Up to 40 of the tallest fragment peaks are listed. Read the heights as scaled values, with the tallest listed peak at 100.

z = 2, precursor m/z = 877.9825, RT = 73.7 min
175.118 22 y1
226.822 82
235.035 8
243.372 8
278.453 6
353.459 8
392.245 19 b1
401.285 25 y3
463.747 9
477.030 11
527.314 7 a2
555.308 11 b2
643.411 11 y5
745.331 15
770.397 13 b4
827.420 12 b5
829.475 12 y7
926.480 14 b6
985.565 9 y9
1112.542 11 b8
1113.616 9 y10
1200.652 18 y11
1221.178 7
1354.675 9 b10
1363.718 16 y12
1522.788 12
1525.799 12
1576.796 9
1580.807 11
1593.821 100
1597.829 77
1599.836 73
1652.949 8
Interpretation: [+304.2071]-SYSQGVGELEILR (0.99)
Mods: a TMTpro tag on the N-terminus
Elemental formula: C71[13C]7H128N18[15N]2O25
Monoisotopic mass: 1753.9535 Da
Error: -1.7 ppm
Share of listed intensity explained: 33%
Backbone bonds with an ion: 9 of 12
Protein match: Lipoprotein-releasing system ATP-binding protein LolD (lolD, Q6MMY0)
Position in protein: 9-21
Protein's organism: Bdellovibrio bacteriovorus

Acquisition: The origin of the sample is Bdellovibrio bacteriovorus HD100. Sample details: strain: HD100 and K-12 MG1655; material: cell pellet; genotype: wild type; medium: Ca/HEPES buffer. Protease used: trypsin. Recorded on Orbitrap Fusion Lumos.